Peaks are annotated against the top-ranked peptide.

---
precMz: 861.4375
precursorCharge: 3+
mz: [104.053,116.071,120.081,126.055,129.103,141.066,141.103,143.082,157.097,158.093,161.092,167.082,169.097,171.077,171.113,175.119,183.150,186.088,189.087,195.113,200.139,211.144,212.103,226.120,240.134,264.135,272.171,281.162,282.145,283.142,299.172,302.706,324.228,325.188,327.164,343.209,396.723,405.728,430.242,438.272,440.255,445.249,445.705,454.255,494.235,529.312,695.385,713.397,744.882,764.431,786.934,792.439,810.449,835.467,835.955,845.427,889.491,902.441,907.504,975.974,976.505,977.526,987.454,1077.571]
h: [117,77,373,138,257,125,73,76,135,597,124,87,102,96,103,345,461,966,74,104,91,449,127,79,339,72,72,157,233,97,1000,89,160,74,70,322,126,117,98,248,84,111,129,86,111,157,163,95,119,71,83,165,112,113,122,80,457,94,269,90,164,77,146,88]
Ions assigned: none
First choice: not identified
Precursor neutral mass: 2581.291 Da

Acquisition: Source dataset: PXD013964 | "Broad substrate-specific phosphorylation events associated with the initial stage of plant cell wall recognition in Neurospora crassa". Sample: Neurospora crassa. The sample: strain: FGSC 2489; genotype: wild type; medium: Vogel's salts, pre-grown on 2% sucrose; treatment: D-glucose; dose: 2 mM; time: 2 minute; extract: IMAC phosphopeptide enrichment. The instrument was Q Exactive.